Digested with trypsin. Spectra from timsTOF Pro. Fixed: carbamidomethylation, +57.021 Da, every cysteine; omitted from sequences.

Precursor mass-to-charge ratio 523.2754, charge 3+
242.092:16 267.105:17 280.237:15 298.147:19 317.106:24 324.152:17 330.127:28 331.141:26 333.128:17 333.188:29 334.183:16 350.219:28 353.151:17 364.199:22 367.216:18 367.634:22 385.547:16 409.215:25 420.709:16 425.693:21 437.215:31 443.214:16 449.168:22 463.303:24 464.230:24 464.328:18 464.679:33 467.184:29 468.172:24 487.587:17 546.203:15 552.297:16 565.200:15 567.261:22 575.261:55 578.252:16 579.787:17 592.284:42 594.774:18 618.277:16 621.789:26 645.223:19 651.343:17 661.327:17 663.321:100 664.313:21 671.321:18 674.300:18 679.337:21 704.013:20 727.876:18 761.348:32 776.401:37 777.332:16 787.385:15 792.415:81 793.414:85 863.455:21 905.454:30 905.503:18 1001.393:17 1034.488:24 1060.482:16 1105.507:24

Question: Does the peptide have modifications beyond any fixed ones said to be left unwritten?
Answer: No reportable modification.

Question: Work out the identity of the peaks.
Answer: y(5) (663.321); b(7) (792.415); y(4)-NH3 (575.261); y(4) (592.284); y(6) (776.401); y(7) (905.454); internal HAEE (467.184); y(2) (333.188); internal AEE (330.127); y(10)^2+ (621.789); internal AQM (331.141); b(4) (463.303); y(8) (1034.488); y(3) (464.230); y(9) (1105.507); y(12)^2+ (727.876); y(11)^2+ (671.321); b(8) (905.503)

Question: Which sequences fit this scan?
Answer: LIVHAEELAQMWK
Confidence: near certain

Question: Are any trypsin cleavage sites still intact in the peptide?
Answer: Missed sites: 0.

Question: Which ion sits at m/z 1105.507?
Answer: The identity of the m/z 1105.507 peak is y(9): the last 9 residues (AEELAQMWK), charge 1+.